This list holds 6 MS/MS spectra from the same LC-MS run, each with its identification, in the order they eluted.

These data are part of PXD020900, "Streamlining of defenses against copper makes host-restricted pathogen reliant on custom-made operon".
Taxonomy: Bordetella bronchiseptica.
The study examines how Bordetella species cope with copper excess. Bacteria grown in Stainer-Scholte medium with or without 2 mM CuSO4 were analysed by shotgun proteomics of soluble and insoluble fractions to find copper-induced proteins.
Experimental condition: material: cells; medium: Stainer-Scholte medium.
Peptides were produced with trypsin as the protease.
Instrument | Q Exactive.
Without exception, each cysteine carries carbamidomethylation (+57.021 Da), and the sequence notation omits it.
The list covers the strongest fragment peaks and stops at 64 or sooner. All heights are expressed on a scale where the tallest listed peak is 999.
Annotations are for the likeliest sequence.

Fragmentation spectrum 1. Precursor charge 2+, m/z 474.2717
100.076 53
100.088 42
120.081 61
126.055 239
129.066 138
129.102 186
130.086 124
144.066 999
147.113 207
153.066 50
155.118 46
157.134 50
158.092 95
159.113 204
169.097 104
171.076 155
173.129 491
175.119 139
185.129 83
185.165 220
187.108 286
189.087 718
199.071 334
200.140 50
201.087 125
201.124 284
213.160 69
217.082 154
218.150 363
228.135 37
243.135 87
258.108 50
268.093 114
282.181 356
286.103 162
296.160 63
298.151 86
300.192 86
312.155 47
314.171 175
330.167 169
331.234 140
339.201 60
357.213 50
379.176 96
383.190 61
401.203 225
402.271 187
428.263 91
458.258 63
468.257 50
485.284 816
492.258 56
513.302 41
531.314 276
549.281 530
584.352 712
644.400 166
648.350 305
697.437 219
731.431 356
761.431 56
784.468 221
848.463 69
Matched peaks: {"175.119": "y1", "379.176": "y3", "492.258": "y4", "549.281": "y5", "648.350": "y6", "761.431": "y7", "848.463": "y8", "187.108": "b2", "300.192": "b3", "158.092": "y1-NH3", "428.263": "y4-CH4SO", "485.284": "y5-CH4SO", "584.352": "y6-CH4SO", "697.437": "y7-CH4SO", "784.468": "y8-CH4SO", "169.097": "b2-H2O", "282.181": "b3-H2O", "159.113": "a2"}
Plausible peptides:
1. VSIVGIGM(+15.99)R 99%
Apparently also in the isolation window: DTSLEALAK (2+), giving y1 147.113, b2 217.082, y2 218.150, y3 331.234, y4 402.271, y5 531.314, y6 644.400, y7 731.431

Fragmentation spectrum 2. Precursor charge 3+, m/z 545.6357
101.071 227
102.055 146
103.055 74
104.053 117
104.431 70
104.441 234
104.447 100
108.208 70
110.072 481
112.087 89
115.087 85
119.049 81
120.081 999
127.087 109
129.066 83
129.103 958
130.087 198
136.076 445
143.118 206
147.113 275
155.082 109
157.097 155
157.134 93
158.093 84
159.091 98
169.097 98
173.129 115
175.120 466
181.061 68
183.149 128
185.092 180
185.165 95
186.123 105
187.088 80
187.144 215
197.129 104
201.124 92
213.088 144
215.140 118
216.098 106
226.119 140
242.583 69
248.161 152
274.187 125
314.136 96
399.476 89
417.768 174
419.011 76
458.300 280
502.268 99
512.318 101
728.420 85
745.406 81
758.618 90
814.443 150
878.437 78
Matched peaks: {"147.113": "y1", "248.161": "y2", "458.300": "y4", "728.420": "y7", "512.318": "b6", "129.103": "y1-H2O", "130.087": "y1-NH3", "104.053": "imm. M", "120.081": "imm. F"}
Plausible peptides:
1. KVGVGAM(+15.99)TFGNVPITK 90%

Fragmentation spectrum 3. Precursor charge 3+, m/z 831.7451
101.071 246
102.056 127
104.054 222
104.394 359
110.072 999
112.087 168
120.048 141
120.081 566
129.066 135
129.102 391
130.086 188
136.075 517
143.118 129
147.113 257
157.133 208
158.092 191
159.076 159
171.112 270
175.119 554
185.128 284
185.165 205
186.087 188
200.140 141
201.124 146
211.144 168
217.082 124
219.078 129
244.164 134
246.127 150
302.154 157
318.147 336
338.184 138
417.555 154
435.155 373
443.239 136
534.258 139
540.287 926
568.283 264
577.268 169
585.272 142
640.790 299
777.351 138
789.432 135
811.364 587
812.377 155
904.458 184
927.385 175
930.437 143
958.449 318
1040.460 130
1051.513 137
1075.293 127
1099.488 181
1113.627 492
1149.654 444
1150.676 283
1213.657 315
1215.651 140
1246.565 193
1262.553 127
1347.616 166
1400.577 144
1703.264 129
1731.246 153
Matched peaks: {"175.119": "y1", "789.432": "y7", "904.458": "y8", "1213.657": "y11", "129.066": "b2", "568.283": "b6", "811.364": "b8", "958.449": "b9", "640.790": "b12^2+", "158.092": "y1-NH3", "1149.654": "y11-CH4SO", "1262.553": "b12-H2O", "101.071": "a2", "930.437": "a9", "104.054": "imm. M", "110.072": "imm. H", "112.087": "imm. R-NH3", "120.081": "imm. F"}
Plausible peptides:
1. AGARPDQDFHGQPLVDVVM(+15.99)APTR 90%
Apparently also in the isolation window: VAM(+15.99)VFGQMNEPPGNR (2+), giving b2 171.112, b3 318.147, y4 443.239, y5 540.287, y10 1099.488, y11 1246.565

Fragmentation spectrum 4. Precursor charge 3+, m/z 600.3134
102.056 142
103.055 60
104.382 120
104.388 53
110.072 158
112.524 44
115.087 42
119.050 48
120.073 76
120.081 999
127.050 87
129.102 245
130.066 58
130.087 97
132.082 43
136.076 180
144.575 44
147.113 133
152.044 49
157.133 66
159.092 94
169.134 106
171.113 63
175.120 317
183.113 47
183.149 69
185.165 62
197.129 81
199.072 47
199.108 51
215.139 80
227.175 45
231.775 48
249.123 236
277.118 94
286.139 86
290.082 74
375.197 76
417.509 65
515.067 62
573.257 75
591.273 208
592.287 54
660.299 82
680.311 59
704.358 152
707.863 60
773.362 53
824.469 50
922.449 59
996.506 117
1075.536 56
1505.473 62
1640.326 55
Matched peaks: {"175.120": "y1", "375.197": "y3", "591.273": "y5", "704.358": "y6", "707.863": "y13^2+", "286.139": "b3", "824.469": "b8", "996.506": "b10", "573.257": "y5-H2O", "102.056": "imm. E"}
Plausible peptides:
1. GDLVSRPVGDVLSEAER 99%

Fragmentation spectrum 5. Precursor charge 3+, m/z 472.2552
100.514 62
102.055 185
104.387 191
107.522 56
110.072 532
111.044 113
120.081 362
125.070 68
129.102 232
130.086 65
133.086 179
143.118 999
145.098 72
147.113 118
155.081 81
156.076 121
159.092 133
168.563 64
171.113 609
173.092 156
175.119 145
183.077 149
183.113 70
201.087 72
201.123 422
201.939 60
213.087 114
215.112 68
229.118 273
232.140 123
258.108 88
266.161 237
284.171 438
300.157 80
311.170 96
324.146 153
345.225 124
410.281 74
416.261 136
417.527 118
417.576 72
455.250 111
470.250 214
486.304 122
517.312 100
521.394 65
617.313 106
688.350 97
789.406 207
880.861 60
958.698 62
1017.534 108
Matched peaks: {"147.113": "y1", "284.171": "y2", "470.250": "y3", "617.313": "y4", "688.350": "y5", "789.406": "y6", "171.113": "b2", "129.102": "y1-H2O", "130.086": "y1-NH3", "266.161": "y2-H2O", "143.118": "a2", "145.098": "internal TA-CO", "155.081": "internal TA-H2O", "173.092": "internal TA", "183.077": "internal EA-H2O", "183.113": "internal VT-H2O", "201.087": "internal EA", "201.123": "internal VT", "229.118": "internal VE", "258.108": "internal EAG", "300.157": "internal AVE", "324.146": "internal WH", "102.055": "imm. E", "110.072": "imm. H", "120.081": "imm. F", "159.092": "imm. W"}
Plausible peptides:
1. VAVEAGVTAFWHK 99%

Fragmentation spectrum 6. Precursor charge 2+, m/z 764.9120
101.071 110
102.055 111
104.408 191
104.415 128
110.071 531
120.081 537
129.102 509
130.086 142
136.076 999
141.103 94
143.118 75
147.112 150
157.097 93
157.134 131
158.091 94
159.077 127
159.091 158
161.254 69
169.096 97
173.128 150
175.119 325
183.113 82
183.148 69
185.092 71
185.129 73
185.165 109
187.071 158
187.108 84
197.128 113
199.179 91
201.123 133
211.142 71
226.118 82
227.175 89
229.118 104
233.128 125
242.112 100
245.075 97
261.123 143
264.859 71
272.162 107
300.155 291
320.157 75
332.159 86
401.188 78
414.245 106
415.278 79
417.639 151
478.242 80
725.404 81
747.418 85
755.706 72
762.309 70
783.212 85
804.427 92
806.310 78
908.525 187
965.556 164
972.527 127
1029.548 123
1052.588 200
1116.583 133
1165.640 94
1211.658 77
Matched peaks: {"175.119": "y1", "478.242": "y4", "747.418": "y7", "972.527": "y10", "1029.548": "y11", "1116.583": "y12", "187.071": "b2", "300.155": "b3", "158.091": "y1-NH3", "414.245": "y4-CH4SO", "908.525": "y10-CH4SO", "965.556": "y11-CH4SO", "1052.588": "y12-CH4SO", "1211.658": "y13-H2O", "159.077": "a2", "272.162": "a3"}
Plausible peptides:
1. DAILSGPAGGIVGM(+15.99)VR 99%